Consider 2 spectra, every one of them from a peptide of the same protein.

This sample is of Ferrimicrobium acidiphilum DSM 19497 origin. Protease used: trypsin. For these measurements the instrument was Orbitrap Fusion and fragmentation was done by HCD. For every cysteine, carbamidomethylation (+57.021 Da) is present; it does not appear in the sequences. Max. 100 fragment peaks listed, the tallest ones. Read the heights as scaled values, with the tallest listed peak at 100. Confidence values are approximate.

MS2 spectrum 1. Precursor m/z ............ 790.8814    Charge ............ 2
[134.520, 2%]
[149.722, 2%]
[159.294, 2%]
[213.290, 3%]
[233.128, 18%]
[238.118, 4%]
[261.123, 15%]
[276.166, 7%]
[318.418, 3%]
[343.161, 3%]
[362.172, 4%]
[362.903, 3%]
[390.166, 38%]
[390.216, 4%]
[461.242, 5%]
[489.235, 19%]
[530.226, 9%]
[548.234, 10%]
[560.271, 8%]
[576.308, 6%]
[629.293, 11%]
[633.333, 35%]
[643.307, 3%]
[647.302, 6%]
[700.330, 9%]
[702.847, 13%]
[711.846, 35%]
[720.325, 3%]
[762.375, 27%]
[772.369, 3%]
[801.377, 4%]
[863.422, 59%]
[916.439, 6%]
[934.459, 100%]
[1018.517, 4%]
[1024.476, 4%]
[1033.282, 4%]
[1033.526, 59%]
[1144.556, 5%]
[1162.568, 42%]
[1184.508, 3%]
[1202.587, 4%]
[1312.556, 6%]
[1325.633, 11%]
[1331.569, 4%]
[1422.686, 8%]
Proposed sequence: GTPYEVATQ(deam)GSVNTR
Assignment confidence: 0.99
Matched peaks: 233.128 = int(PY-CO), 238.118 = b3-H2O, 261.123 = int(PY), 276.166 = y2, 362.172 = int(TPY), 390.166 = int(PYE), 489.235 = int(PYEV), 530.226 = b5-H2O, 548.234 = b5, 560.271 = int(PYEVA), 576.308 = y5, 629.293 = b6-H2O, 633.333 = y6, 647.302 = b6, 700.330 = b7-H2O, 702.847 = y13-H2O++, 711.846 = y13++, 762.375 = y7, 801.377 = b8-H2O, 863.422 = y8, 934.459 = y9, 1033.526 = y10, 1144.556 = y11-H2O, 1162.568 = y11, 1325.633 = y12, 1422.686 = y13

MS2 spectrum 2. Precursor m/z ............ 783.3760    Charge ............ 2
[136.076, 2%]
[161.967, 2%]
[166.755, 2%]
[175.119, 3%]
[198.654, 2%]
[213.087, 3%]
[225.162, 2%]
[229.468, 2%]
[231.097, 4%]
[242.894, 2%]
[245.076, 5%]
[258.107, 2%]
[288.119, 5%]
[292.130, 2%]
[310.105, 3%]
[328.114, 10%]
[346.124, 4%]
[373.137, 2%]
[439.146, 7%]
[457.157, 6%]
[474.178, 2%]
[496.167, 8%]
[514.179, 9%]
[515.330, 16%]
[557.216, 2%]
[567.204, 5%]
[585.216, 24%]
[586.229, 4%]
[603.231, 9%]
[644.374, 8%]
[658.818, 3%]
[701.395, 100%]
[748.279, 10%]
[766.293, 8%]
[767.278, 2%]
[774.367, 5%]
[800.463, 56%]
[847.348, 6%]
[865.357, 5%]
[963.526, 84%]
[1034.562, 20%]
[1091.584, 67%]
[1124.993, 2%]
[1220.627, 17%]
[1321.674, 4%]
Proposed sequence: EN(deam)TEGAYVGEGGLLR
Assignment confidence: 0.98
Matched peaks: 136.076 = imm(Y), 175.119 = y1, 213.087 = int(TE-H2O), 231.097 = int(TE), 245.076 = b2, 258.107 = int(EGA), 288.119 = int(TEG), 292.130 = int(GAY), 328.114 = b3-H2O, 346.124 = b3, 457.157 = b4-H2O, 514.179 = b5-H2O, 515.330 = y5, 585.216 = b6-H2O, 603.231 = b6, 644.374 = y6, 701.395 = y7, 748.279 = b7-H2O, 766.293 = b7, 774.367 = prec-H2O++, 800.463 = y8, 847.348 = b8-H2O, 865.357 = b8, 963.526 = y9, 1034.562 = y10, 1091.584 = y11, 1220.627 = y12, 1321.674 = y13

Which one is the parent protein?
3-isopropylmalate dehydrogenase (leuB, A0A0D8FWL2).

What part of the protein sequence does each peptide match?
ENTEGAYVGEGGLLR (126-140), GTPYEVATQGSVNTR (142-156).

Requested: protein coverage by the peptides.
30 of 339 residues covered (9%).